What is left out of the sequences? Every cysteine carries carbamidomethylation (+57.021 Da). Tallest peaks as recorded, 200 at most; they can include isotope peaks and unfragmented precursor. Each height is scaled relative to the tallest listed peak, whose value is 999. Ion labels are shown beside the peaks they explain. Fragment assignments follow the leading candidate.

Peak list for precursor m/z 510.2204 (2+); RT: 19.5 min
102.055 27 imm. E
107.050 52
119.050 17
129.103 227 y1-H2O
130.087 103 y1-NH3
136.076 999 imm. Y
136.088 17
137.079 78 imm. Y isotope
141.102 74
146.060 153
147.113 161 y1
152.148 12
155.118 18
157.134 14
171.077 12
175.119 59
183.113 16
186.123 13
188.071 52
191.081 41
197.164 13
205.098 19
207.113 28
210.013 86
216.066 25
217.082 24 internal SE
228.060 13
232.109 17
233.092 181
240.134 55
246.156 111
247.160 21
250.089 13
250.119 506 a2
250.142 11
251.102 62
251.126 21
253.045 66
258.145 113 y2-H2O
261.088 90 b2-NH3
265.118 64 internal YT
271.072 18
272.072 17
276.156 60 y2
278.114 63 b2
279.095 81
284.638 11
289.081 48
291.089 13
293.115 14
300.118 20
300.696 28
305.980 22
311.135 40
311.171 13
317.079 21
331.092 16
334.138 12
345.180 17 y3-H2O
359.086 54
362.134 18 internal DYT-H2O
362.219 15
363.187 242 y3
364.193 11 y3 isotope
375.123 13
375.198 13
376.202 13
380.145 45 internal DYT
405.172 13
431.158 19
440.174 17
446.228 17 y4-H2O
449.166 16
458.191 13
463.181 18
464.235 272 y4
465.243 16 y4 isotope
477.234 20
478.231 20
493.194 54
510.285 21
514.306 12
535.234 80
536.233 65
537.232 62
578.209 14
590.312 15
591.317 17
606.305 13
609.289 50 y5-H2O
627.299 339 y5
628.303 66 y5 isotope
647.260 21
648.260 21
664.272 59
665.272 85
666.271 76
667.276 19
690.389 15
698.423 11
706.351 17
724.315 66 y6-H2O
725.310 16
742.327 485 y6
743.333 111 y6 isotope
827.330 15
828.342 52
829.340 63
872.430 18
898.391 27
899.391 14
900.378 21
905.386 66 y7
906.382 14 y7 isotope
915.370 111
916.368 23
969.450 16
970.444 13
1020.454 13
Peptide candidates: {"NYDYTSEK": "confident, 99%"}
Molecular formula: C44H62N10O18 | Calculated monoisotopic mass: 1018.4244 Da | Bond coverage: 7 of 7 | Source protein: Peroxiredoxin (cotE, Q18BV5) | Organism: Clostridioides difficile | Order taken from the database: none

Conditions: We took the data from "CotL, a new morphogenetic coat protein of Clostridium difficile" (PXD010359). Sample source (organism): Clostridioides difficile 630. Experimental condition: strain: 630; material: spores; extract: total spore proteins, urea 8 M. Digestion: trypsin. For these measurements the instrument was Q Exactive HF and fragmentation was done by HCD.